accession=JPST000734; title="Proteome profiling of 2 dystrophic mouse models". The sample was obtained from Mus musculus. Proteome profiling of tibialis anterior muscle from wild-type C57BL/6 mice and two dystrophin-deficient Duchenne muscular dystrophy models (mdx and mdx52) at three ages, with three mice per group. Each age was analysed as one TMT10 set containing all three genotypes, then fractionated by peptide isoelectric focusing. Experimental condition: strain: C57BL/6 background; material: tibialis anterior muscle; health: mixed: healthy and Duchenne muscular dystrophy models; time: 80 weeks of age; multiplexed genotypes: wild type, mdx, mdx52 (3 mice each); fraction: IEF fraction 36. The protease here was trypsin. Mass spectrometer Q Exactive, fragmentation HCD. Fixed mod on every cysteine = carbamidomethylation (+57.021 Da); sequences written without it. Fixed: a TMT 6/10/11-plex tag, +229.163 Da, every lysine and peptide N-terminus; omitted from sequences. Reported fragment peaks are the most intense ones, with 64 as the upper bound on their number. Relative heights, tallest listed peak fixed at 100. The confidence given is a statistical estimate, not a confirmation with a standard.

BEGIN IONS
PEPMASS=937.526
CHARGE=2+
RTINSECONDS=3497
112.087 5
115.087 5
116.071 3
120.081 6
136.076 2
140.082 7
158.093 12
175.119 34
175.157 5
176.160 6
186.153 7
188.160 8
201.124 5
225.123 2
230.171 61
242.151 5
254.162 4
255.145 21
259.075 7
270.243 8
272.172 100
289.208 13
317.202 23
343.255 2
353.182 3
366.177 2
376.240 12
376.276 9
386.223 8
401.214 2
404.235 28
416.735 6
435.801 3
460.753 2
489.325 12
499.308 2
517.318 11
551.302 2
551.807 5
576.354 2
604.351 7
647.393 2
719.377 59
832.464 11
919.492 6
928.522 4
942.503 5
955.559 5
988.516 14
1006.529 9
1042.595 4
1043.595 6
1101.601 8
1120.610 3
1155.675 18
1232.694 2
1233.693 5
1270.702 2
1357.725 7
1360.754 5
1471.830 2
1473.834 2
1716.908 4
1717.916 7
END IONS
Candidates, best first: {"SSLSDISSLLQIEPR": "firm, 99%"}
Theoretical neutral mass: 1873.0359 Da
Matched intensity: 80%
Backbone bonds with an ion: 13 of 14
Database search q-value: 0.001
Source protein: Mitochondrial import receptor subunit TOM34 (Tomm34, Q9CYG7)
Position in protein: 279-293
Observed mass: 1873.037 Da
Stretches of unproven order: none
Fragment assignments: 112.09 imm. R-NH3 | 158.09 y1-NH3 | 175.12 y1 | 201.12 int(SL) | 230.17 whole tag | 242.15 int(LQ) | 254.16 y2-H2O | 255.15 y2-NH3 | 272.17 y2 | 289.21 a1 | 317.20 b1 | 376.24 a2 | 386.22 b2-H2O | 401.21 y3 | 404.24 b2 | 489.33 a3 | 499.31 b3-H2O | 517.32 b3 | 576.35 a4 | 604.35 b4 | 719.38 b5 | 832.46 b6 | 919.49 b7 | 928.52 prec-H2O++ | 955.56 y8 | 988.52 b8-H2O | 1006.53 b8 | 1042.60 y9 | 1101.60 b9-H2O | 1155.68 y10 | 1232.69 b10 | 1270.70 y11 | 1357.73 y12 | 1360.75 b11 | 1473.83 b12